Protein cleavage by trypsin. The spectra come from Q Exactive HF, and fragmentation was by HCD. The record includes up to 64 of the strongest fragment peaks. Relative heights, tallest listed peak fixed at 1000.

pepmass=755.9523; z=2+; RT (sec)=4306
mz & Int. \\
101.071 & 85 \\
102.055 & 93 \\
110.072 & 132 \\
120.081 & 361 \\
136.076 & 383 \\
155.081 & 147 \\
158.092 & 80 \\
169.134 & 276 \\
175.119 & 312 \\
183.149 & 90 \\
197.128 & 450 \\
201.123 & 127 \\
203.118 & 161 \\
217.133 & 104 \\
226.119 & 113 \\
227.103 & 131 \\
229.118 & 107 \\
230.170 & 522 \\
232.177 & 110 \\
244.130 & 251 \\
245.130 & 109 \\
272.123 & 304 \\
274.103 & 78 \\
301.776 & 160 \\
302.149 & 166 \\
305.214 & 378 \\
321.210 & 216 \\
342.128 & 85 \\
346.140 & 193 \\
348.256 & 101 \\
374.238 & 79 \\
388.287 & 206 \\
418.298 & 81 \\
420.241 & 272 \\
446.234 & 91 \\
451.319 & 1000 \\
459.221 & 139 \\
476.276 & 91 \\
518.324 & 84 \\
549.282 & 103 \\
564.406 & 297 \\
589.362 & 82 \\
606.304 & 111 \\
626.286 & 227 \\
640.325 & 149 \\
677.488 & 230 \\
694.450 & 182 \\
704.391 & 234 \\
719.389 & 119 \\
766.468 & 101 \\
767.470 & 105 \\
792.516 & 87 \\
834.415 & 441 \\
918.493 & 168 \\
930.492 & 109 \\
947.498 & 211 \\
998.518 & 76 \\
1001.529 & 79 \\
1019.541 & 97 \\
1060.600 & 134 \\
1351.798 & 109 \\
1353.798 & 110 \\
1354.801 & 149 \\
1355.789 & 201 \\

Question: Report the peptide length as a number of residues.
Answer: The peptide has 8 residues.

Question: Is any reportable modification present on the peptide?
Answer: Yes, it bears a TMTpro tag on the N-terminus and a TMTpro tag on K8.

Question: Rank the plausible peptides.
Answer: (+304.21)-DEGIDLLK(+304.21)
How sure: high
Other contenders: none close

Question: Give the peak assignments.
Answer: Imm-E (102.055) | tag ion (305.214) | b1 (420.241) | y1 (451.319) | b2 (549.282) | y2 (564.406) | b3 (606.304) | y3 (677.488) | b4 (719.389) | y4 (792.516) | b5 (834.415) | b6 (947.498)

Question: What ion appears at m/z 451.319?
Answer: m/z 451.319: y1, the last residue (K), charge 1+.

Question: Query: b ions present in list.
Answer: b1, b2, b3, b4, b5 and b6.